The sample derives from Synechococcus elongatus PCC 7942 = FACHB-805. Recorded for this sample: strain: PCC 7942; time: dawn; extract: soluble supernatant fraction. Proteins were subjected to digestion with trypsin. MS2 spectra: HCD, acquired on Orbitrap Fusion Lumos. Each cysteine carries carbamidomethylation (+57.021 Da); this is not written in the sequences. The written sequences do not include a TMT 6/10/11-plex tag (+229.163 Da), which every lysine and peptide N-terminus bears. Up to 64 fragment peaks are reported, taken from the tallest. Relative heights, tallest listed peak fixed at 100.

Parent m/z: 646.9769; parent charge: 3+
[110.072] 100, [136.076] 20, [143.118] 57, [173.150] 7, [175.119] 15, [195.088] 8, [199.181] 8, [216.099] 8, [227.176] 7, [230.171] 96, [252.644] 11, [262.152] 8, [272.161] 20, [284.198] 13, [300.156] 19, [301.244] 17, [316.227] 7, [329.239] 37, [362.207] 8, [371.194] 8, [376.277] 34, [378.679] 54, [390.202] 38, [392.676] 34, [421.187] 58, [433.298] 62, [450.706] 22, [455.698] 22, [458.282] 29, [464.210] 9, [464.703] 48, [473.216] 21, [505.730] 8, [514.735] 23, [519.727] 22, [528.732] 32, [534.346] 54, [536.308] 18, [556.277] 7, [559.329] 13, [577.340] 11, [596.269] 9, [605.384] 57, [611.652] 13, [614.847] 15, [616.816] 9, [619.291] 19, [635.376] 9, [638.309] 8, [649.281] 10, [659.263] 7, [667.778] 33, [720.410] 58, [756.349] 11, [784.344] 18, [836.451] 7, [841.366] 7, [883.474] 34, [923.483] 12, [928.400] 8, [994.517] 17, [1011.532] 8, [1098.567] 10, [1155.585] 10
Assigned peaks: H immonium (110.072), tag ion (230.171), y2 (433.298), b5^2+ (421.187), y5 (720.410), y4 (605.384), y3 (534.346), b6^2+ (464.703), b1 (390.202), b4^2+ (392.676), y6 (883.474), y1 (376.277), b9^2+ (667.778), b7^2+ (528.732), b6-H2O^2+ (455.698), b7-H2O^2+ (519.727), Y immonium (136.076), a3 (619.291), b4 (784.344), a4 (756.349), y9 (1155.585), y8 (1098.567), a1 (362.207), y10-NH3^2+ (638.309), int(HG) (195.088), b6 (928.400), y7 (1011.532), int(SQ) (216.099), b9-NH3^2+ (659.263), b5 (841.366)
ID: CPCHGSQYDATGK [firm, 99%]
Modified residues: only the fixed ones
Formula: C75[13C]8H129N21[15N]2O26S2
Monoisotopic mass: 1937.9130 Da
Error: -2.1 ppm
Intensity explained: 63%
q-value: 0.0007
Protein: Cytochrome b6-f complex iron-sulfur subunit (petC, Q31NV7)
Protein positions: 126-138
Protein's organism: Synechococcus elongatus
Residues whose order the peaks leave open: P2-H4